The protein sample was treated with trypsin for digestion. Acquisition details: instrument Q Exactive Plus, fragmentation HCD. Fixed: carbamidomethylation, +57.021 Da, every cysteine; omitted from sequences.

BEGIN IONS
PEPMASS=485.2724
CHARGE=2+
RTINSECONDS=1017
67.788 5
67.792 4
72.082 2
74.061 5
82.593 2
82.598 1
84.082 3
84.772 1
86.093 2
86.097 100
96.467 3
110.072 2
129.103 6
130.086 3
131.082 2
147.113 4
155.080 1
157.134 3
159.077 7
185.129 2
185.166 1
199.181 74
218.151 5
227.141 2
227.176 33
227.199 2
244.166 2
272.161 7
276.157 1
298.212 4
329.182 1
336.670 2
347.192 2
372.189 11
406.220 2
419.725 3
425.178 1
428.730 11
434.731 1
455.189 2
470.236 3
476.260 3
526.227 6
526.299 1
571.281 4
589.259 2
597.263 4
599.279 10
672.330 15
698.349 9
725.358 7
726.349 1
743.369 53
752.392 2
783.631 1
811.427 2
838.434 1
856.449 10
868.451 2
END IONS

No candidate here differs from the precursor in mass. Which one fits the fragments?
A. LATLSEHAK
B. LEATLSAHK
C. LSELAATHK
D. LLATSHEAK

LLATSHEAK, candidate D.

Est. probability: 99%
Fragment assignments:
m/z 86.097: immonium L/I
m/z 199.181: a2
m/z 743.369: y7
m/z 227.176: b2
m/z 672.330: y6
m/z 428.730: y8++
m/z 372.189: y7++
m/z 856.449: y8
m/z 725.358: y7-H2O
m/z 129.103: y1-H2O
m/z 218.151: y2
m/z 74.061: immonium T
m/z 571.281: y5
m/z 147.113: y1
m/z 298.212: b3
m/z 84.082: immonium K-NH3
m/z 419.725: y8-H2O++
m/z 130.086: y1-NH3
m/z 157.134: int LA-CO
m/z 336.670: y6++
m/z 185.129: int LA
m/z 347.192: y3
m/z 110.072: immonium H
m/z 455.189: int TSHE
m/z 752.392: b7
m/z 425.178: int SHEA
m/z 838.434: y8-H2O
m/z 329.182: y3-H2O
Likely also present: TGLVEGHEK (2+, m/z 485.26): b2 159.077, b3 272.161, y2 276.157, y4 470.236, y5 599.279, y6 698.349, y7 811.427, y8 868.451